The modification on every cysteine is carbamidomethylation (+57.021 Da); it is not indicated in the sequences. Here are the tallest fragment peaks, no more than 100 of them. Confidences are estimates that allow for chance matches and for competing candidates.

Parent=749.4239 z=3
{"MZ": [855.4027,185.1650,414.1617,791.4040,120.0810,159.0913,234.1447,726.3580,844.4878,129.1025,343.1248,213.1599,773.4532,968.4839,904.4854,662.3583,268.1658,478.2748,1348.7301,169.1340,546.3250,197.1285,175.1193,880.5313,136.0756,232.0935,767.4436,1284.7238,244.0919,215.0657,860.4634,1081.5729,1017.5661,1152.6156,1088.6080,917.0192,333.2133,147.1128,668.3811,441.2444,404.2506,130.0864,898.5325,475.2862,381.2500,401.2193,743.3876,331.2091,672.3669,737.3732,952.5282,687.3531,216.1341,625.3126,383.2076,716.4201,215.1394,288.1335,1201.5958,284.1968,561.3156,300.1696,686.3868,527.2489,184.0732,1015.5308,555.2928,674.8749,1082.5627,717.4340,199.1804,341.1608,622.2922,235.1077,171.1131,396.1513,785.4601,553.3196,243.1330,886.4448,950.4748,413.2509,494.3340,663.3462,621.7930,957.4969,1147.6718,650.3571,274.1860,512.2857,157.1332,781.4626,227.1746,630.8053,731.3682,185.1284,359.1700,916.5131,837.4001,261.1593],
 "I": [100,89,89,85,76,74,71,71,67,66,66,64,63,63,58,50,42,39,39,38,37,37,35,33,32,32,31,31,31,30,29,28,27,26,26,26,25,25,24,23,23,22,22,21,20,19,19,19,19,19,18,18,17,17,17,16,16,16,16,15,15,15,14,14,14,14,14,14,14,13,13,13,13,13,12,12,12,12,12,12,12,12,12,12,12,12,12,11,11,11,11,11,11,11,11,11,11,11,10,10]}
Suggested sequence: LVATWLTLPVALLETM(+15.99)FGVR [secure]
Formula: C106H172N24O27S; Theoretical neutral mass: 2245.2544 Da; Mass error: -2.0 ppm; Matched intensity: 49%; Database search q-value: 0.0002; Taxon: Mus musculus; Neutral mass: 2245.250 Da
Annotation:
855.4027,y7
185.1650,a2
791.4040,y7-CH4SO
120.0810,F immonium
159.0913,W immonium
726.3580,y6
213.1599,b2
968.4839,y8
904.4854,y8-CH4SO
662.3583,y6-CH4SO
268.1658,internal PVA
478.2748,y4
1348.7301,y12
175.1193,y1
880.5313,b8-H2O
767.4436,b7-H2O
1284.7238,y12-CH4SO
1081.5729,y9
1017.5661,y18++
1152.6156,y10
1088.6080,y10-CH4SO
898.5325,b8
381.2500,internal LPVA
401.2193,internal TWL
331.2091,y3
625.3126,y5
383.2076,internal TWL-H2O
284.1968,b3
561.3156,y5-CH4SO
674.8749,y12++
341.1608,internal ATW-H2O
785.4601,b7
553.3196,b5-H2O
950.4748,y8-H2O
494.3340,internal PVALL
1147.6718,b11-H2O
274.1860,y2
359.1700,internal ATW
837.4001,y7-H2O

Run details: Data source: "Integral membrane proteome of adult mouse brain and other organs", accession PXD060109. The biological source of the sample is Mus musculus. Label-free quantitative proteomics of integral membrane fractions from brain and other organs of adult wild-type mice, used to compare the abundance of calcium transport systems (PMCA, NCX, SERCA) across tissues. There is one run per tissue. Experimental condition: genotype: wild type; material: intestine; extract: integral membrane fraction (carbonate-extracted); time: adult. Protease for the digest: trypsin.